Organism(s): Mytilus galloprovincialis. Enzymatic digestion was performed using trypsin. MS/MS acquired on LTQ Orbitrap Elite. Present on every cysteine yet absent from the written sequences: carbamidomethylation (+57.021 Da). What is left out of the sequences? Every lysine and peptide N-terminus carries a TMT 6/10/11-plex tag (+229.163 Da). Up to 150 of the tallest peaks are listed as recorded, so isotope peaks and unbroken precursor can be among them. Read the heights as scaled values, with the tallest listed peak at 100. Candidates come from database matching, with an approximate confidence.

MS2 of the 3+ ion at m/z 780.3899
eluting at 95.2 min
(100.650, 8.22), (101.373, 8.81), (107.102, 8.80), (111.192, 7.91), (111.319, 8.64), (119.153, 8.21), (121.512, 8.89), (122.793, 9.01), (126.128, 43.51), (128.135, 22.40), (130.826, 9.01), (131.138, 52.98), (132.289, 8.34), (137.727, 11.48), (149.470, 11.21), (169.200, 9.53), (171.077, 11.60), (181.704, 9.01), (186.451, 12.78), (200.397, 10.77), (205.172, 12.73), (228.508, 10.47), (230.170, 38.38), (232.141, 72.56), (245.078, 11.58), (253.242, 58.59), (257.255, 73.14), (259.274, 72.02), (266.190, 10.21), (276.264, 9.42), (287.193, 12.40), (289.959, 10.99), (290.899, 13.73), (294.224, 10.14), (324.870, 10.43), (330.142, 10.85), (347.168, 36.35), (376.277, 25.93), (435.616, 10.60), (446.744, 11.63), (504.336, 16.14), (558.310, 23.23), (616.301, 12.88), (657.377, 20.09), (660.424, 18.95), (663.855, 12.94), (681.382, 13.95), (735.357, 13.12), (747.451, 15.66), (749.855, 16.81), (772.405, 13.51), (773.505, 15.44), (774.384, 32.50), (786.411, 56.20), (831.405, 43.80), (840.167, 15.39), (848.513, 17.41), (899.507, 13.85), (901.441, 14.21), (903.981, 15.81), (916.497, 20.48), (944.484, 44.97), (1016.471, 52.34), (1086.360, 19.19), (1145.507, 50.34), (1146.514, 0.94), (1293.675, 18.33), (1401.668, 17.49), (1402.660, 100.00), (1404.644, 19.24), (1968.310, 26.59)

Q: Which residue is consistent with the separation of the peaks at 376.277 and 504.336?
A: The interval measures 128.059 and matches glutamine (Q), residue mass 128.059.

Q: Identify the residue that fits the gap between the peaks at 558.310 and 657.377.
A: A gap of 99.067 fits valine (V), residue mass 99.068.

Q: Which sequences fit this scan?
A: AAGEVDEDEMQSTGSVQK
Chance of being right: 0.98

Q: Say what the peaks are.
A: tag reporter = 126.13, tag reporter = 128.14, tag reporter = 131.14, whole tag = 230.17, y1 = 376.28, y2 = 504.34, b4 = 558.31, b5 = 657.38, y5 = 747.45, b6 = 772.41, precursor-H2O³⁺ = 774.38, y6 = 848.51, b7 = 901.44, b8 = 1016.47, b9 = 1145.51, b9 isotope = 1146.51

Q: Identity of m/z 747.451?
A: At m/z 747.451: y5, corresponding to the last 5 residues (GSVQK), charge 1+.

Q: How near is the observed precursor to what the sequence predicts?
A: The error is +4.9 ppm relative to the theoretical m/z of 780.3861.

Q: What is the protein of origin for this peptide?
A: Coatomer subunit beta (MGAL_10B014351, A0A8B6F1F4), residues 516 to 533.

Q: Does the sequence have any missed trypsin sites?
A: Missed sites: 0.